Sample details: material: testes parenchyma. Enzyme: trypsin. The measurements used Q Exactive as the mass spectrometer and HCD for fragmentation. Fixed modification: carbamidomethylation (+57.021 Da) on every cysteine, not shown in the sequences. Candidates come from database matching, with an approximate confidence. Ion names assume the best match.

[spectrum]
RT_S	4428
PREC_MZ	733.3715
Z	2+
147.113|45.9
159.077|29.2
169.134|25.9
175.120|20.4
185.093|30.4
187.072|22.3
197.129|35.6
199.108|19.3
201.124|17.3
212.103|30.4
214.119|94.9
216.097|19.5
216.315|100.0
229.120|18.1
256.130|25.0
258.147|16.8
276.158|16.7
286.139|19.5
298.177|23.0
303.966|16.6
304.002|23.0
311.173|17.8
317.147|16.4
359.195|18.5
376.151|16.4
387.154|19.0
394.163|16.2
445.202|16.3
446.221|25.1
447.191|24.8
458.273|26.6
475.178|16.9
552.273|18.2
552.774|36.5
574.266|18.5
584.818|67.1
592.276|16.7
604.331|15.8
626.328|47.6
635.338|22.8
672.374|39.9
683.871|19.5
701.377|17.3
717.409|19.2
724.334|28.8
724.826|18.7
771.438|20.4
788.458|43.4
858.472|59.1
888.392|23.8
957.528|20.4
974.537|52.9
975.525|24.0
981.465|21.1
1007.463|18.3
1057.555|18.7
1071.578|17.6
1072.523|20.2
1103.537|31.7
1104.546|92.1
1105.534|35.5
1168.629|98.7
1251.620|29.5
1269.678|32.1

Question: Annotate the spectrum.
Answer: 147.113 y1, 276.158 y2, 604.331 y5, 717.409 y6, 788.458 y7, 974.537 y8, 258.147 y2-H2O, 771.438 y7-NH3, 1103.537 y9-H2O, 1104.546 y9-NH3, 552.273 y9-H2O++, 552.774 y9-NH3++, 185.093 b2-H2O, 256.130 b3-H2O, 701.377 p-CH4SO++

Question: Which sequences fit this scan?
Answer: TTAAM(ox)WALQTVEK
ID confidence: 99%
Other contenders: n/a

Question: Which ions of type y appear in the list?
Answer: y1, y2, y5, y6, y7 and y8.

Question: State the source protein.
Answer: Transmembrane protein 205 (TMEM205, Q32L10), residues 110 to 122.

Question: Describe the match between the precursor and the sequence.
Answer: Taking 733.3714 as the calculated m/z, the error equals +0.1 ppm.

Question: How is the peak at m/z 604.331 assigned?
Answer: The peak at m/z 604.331 is y5: the last 5 residues (QTVEK), charge 1+.